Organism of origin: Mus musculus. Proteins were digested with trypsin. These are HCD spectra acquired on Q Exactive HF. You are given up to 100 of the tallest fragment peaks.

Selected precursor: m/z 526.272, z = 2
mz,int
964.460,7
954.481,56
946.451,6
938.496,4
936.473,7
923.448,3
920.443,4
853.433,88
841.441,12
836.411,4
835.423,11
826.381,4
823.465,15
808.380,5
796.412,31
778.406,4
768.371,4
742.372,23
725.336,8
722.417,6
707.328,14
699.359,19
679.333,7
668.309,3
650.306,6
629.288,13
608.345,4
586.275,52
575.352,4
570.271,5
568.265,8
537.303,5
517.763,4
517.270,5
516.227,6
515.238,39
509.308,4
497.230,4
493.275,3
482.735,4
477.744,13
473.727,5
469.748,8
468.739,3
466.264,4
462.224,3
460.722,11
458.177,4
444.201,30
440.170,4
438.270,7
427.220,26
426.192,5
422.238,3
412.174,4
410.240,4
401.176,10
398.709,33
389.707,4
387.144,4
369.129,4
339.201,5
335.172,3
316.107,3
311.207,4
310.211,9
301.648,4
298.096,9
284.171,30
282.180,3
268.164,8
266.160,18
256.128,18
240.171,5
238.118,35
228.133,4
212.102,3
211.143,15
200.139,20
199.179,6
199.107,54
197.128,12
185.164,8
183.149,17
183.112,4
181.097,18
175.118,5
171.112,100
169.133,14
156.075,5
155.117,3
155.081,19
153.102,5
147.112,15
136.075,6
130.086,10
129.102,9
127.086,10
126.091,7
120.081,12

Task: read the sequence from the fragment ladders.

From precursor m/z 526.272 and charge 2+, the neutral mass comes to 1050.529 Da.

The y series goes from the C-terminus, and its starting value is water plus a proton (19.018):
y1 147.112: +128.094 = K
y2 284.171: +137.059 = H
y3 444.201: +160.030 = C(+57.02)
y4 515.238: +71.037 = A
y5 586.275: +71.037 = A
y6 699.359: +113.084 = L/I
y7 796.412: +97.053 = P
y8 853.433: +57.021 = G
y9 954.481: +101.048 = T
MH+ exceeds the last y ion by 97.06, corresponding to P

b ladder as read from the N-terminus, with a proton (1.007) as the base:
b2 199.107: +198.100 = perhaps P + T (order unknown)
b3 256.128: +57.021 = G
b5 466.264: +210.136 = perhaps L/I + P (order unknown)
b6 537.303: +71.039 = A
b8 768.371: +231.068 = perhaps A + C(+57.02) (order unknown)
Going from the last b ion to the whole peptide (MH+ minus water): 265.16 = perhaps H + K (order unknown)

The matched peptide reads PTGPLAAC(+57.02)HK and has a calculated mass of 1050.528 Da. The ladders do not distinguish L from I.

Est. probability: 99%
What each peak is:
147.112 y1
284.171 y2
444.201 y3
515.238 y4
586.275 y5
699.359 y6
796.412 y7
398.709 y7++
853.433 y8
427.220 y8++
954.481 y9
477.744 y9++
199.107 b2
256.128 b3
466.264 b5
537.303 b6
768.371 b8
129.102 y1-H2O
130.086 y1-NH3
266.160 y2-H2O
426.192 y3-H2O
497.230 y4-H2O
836.411 y8-NH3
936.473 y9-H2O
468.739 y9-H2O++
181.097 b2-H2O
238.118 b3-H2O
335.172 b4-H2O
171.112 a2
228.133 a3
438.270 a5
509.308 a6
517.270 p-H2O++
127.086 int. GP-CO
155.081 int. GP
183.149 int. PL-CO
211.143 int. PL
268.164 int. GPL
282.180 int. PLA
298.096 int. C(+57.02)H
339.201 int. GPLA
440.170 int. AAC(+57.02)H
650.306 int. PLAAC(+57.02)H